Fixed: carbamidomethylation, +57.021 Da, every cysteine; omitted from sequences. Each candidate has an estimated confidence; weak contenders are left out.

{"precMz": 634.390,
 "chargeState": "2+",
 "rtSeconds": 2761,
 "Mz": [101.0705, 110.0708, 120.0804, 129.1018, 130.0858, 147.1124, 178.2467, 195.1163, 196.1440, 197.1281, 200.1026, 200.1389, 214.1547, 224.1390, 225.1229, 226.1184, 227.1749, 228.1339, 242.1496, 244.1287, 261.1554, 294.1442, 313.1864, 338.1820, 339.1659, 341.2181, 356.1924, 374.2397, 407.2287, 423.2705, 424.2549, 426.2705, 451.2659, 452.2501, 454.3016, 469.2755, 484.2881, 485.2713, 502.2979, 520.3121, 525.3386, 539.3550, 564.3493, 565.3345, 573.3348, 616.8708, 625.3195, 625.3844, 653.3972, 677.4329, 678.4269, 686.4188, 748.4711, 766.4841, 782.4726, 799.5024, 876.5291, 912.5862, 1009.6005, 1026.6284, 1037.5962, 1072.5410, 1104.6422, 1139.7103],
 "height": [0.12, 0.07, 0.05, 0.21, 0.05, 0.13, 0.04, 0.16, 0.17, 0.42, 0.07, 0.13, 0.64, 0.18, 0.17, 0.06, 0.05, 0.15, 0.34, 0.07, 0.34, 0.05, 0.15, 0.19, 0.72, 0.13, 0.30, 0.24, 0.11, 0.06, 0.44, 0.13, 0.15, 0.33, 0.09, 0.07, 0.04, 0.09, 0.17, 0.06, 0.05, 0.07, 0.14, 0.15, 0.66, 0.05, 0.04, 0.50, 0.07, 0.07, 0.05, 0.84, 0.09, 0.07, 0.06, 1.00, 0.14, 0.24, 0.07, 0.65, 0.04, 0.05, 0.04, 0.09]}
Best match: QLNILLAQLNK
Estimated confidence: 50%
Other contenders: QLNLLLAQLNK, 50%
Mass alone cannot separate the I and L versions.
Neutral mass: 1266.765 Da
Interpreted peaks (best match): y7 at 799.5024; y6 at 686.4188; b3-17 at 339.1659; y5 at 573.3348; y9 at 1026.6284; a2 at 214.1547; p-18^2 at 625.3844; b2 at 242.1496; y2 at 261.1554; b4-17 at 452.2501; b3 at 356.1924; y8 at 912.5862; y3 at 374.2397; y1-18 at 129.1018; b3-18 at 338.1820; b2-18 at 224.1390; y4 at 502.2979; b2-17 at 225.1229; int. LN at 228.1339; b5-17 at 565.3345; b4-18 at 451.2659; int. LAQ at 313.1864; b5-18 at 564.3493; b8-18 at 876.5291; int. LLAQ at 426.2705; int. LNI at 341.2181; int. LN-28 at 200.1389; y1 at 147.1124; a1 at 101.0705; b7-18 at 748.4711; y10 at 1139.7103; y4-17 at 485.2713; int. LNIL at 454.3016; b7 at 766.4841; int. AQ at 200.1026; b4 at 469.2755; y2-17 at 244.1287; b6-18 at 677.4329; y9-17 at 1009.6005; y7-17 at 782.4726; int. IL at 227.1749; y1-17 at 130.0858; b10-17 at 1104.6422; y4-18 at 484.2881

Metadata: Species of origin: Prevotella intermedia ATCC 25611 = DSM 20706. Conditions of this sample: strain: ATCC 25611. Digestion: trypsin. Instrument = Orbitrap Fusion Lumos.